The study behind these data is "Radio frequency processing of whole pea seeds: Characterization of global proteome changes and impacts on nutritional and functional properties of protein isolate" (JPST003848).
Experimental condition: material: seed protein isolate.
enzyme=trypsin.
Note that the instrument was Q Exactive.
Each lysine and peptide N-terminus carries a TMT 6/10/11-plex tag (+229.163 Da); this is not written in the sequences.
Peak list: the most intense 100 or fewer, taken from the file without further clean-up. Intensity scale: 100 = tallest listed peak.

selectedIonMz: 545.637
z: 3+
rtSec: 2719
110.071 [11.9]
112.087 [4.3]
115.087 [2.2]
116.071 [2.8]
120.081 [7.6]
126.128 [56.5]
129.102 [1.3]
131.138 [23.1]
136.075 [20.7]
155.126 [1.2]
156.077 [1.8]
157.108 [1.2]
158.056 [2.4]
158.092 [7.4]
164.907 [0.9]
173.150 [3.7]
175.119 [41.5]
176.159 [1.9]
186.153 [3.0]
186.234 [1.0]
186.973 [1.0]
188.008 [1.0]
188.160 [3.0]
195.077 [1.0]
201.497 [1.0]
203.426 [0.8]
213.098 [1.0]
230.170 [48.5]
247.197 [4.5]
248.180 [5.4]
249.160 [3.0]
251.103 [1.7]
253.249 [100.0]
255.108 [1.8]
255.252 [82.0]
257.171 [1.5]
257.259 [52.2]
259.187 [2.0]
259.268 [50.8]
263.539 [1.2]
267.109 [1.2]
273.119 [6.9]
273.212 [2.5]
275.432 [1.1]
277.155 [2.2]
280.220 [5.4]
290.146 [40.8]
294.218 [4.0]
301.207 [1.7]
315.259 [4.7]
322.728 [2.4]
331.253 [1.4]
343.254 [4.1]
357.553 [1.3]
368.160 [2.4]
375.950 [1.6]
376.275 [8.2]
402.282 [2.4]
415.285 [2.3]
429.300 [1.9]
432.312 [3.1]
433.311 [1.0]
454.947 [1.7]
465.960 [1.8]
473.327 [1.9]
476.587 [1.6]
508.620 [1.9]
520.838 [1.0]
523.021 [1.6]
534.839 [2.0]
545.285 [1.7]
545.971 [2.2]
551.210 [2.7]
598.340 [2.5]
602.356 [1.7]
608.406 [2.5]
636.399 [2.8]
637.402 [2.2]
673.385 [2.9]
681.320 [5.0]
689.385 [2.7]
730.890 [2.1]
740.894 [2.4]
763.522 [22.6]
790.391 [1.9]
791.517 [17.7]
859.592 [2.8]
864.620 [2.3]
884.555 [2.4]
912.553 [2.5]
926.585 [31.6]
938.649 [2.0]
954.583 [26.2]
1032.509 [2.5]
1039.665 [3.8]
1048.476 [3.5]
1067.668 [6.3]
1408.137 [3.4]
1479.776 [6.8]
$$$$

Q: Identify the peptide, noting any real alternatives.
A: KGFYLYDDR
Estimated probability: 0.99
Close rivals: n/a

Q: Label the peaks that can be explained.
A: y(1) (175.119), y(2) (290.146), y(5) (681.320), y(8) (1048.476), b(1)²⁺ (294.218), b(2)²⁺ (322.728), b(3) (791.517), b(4) (954.583), b(5) (1067.668), b(7)²⁺ (673.385), b(8)²⁺ (730.890), y(1)-H2O (157.108), y(1)-NH3 (158.092), y(2)-NH3 (273.119), y(4)-NH3 (551.210), a(3) (763.522), a(4) (926.585), a(5) (1039.665), internal-GFY (368.160), R-NH3 immonium (112.087), F immonium (120.081), Y immonium (136.075), whole tag (230.170), reporter (126.128), reporter (131.138)

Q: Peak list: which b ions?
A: b1, b2, b3, b4, b5, b7 and b8.

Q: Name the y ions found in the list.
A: y1, y2, y5 and y8.

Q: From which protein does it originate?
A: 3-hydroxyacyl-CoA dehydrogenase (KIW84_040953, A0A9D5ANQ1, Pisum sativum), residues 581 to 589 (other genes whose proteins hold it: 1).

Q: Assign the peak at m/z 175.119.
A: Peak at m/z 175.119, assigned y(1): the last residue (R), charge 1+.